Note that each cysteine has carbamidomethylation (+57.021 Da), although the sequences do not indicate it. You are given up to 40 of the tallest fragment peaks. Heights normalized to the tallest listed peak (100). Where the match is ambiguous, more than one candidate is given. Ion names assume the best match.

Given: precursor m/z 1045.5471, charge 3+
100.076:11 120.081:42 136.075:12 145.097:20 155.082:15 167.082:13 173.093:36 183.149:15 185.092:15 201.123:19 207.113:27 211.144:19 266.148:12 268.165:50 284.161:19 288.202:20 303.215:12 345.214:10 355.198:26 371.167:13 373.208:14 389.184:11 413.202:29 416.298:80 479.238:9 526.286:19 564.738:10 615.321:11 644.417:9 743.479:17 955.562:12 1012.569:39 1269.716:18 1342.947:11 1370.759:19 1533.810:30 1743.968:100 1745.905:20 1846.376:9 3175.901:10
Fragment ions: imm. F = 120.08, imm. Y = 136.08, a2 = 145.10, b2-H2O = 155.08, internal SP-H2O = 167.08, b2 = 173.09, internal LP-CO = 183.15, internal SP = 185.09, internal LS = 201.12, internal LP = 211.14, internal PSV-H2O = 266.15, b3-H2O = 268.17, internal PSV = 284.16, y2 = 303.22, a4 = 345.21, b4-H2O = 355.20, b4 = 373.21, internal PSVE = 413.20, y3 = 416.30, internal PSVEL = 526.29, y5 = 644.42, y6 = 743.48, y8 = 955.56, y9 = 1012.57, y12 = 1269.72, y13 = 1370.76, y14 = 1533.81, y16 = 1743.97
ID: ATLSFSDGSPSVELPIYTGTVGPDVIDIRK
Reliability: 0.90
Modified residues: none
Molecular formula: C140H224N34O47
Calculated mass: 3133.6183 Da
Precursor mass error: +0.4 ppm
Explained intensity: 82%
Bond coverage: 12 of 29
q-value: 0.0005
From protein: Citrate synthase (cisY, Q0K8G2)
Residues the ladder does not order: A1-T2, L3-S4, F5-L14, P15-I16, G19-V21, P23-D24, I26-D27, R29-K30

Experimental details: The sample under study is from Cupriavidus necator H16. Sample conditions: strain: Re2058/pCB113 (derived from H16); material: promoter pull-down eluate from crude protein extract; medium: mineral salts medium with canola oil and urea; treatment: promoter DNA pull-down. Digestion of the proteins employed trypsin. The instrument in this experiment was Q Exactive HF. Fragment m/z values are singly charged equivalents where a charge could be assigned, and as recorded otherwise.